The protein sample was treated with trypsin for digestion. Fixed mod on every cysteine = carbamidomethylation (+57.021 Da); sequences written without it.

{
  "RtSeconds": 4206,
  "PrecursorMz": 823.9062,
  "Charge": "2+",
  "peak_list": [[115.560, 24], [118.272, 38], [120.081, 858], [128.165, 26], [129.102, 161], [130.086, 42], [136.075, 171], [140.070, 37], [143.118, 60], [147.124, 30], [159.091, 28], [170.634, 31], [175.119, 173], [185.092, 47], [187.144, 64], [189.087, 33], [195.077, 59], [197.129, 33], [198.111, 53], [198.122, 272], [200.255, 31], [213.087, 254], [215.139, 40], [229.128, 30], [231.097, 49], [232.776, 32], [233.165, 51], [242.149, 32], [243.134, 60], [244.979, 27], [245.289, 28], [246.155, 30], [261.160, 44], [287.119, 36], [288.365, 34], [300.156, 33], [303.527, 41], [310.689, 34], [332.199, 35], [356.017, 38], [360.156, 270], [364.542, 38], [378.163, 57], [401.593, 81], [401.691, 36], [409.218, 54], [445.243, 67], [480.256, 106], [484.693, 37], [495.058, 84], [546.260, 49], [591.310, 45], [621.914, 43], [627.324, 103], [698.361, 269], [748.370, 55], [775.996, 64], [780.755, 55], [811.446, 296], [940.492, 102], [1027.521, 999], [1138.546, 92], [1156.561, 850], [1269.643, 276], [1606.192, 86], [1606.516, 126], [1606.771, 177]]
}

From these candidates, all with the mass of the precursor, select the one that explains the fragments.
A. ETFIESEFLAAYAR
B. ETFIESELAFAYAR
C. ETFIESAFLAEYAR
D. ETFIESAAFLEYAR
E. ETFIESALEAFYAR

B - ETFIESELAFAYAR.

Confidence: almost certain, 99%
Explained peaks: 175.119 -> y1, 246.155 -> y2, 409.218 -> y3, 480.256 -> y4, 627.324 -> y5, 698.361 -> y6, 811.446 -> y7, 940.492 -> y8, 1027.521 -> y9, 1156.561 -> y10, 1269.643 -> y11, 231.097 -> b2, 378.163 -> b3, 229.128 -> y2-NH3, 1138.546 -> y10-H2O, 213.087 -> b2-H2O, 360.156 -> b3-H2O, 215.139 -> int IE-CO, 233.165 -> int FI-CO, 243.134 -> int IE, 261.160 -> int FI, 332.199 -> int LAF, 120.081 -> immonium F, 136.075 -> immonium Y